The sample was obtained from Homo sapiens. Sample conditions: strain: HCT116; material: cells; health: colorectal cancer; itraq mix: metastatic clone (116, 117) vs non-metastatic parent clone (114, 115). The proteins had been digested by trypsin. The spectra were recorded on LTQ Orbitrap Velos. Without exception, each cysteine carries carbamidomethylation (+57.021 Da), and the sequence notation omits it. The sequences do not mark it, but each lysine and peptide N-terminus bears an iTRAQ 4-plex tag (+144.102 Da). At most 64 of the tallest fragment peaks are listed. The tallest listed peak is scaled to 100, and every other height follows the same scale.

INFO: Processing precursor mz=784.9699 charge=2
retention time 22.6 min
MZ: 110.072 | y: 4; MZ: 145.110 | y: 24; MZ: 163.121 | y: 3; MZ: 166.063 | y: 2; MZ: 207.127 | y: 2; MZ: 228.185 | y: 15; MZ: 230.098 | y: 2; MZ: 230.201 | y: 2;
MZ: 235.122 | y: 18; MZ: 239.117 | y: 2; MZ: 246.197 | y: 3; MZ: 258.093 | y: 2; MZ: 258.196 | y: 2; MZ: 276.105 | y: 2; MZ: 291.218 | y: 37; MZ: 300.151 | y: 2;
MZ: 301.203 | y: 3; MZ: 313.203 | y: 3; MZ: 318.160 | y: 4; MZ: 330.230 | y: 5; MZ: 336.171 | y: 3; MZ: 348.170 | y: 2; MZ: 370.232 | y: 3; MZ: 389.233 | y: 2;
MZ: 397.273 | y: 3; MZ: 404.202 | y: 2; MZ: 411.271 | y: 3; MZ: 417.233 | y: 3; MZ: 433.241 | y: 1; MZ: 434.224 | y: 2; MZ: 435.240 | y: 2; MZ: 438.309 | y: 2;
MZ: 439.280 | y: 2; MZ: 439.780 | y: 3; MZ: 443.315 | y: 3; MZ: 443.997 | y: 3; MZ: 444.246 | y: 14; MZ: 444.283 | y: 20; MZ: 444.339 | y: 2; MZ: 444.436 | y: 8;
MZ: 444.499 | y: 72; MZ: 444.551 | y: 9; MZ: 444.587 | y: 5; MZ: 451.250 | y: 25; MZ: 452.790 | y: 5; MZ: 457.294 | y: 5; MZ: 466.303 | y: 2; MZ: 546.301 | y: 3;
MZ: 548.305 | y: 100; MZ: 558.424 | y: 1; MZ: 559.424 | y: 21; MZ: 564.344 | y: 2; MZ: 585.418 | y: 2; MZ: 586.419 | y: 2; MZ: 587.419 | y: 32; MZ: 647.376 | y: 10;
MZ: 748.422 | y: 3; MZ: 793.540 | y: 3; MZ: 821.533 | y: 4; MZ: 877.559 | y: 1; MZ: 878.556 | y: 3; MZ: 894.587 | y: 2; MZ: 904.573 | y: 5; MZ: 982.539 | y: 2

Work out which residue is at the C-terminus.
Lysine (K).

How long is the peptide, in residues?
Peptide length = 10 residues.

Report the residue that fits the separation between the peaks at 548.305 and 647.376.
Gap of 99.071 observed, consistent with residue mass 99.068 for valine (V).

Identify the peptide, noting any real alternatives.
IGKPHTVPCK (confidence 99%)

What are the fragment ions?
mz,ion
548.31,y3+
291.22,y1+
587.42,b3+
451.25,y2+
145.11,tag ion
559.42,a3+
235.12,int(PH)
647.38,y4+
904.57,b6-H2O+
452.79,b6-H2O++
330.23,int(GK)
821.53,b5+
318.16,int(PHT-H2O)
110.07,imm H
793.54,a5+
336.17,int(PHT)
411.27,b5++
748.42,y5+
258.09,int(PC)
982.54,y7+
230.10,int(PC-CO)
230.20,a1+
258.20,b1+
434.22,y2-NH3+
435.24,int(PHTV)
207.13,int(PH-CO)
239.12,int(HT)
564.34,int(GKPH)
433.24,y2-H2O+

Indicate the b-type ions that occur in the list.
b1, b3 and b5.

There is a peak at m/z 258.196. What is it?
The m/z 258.196 peak is b1+, meaning the first residue (I), charge 1+.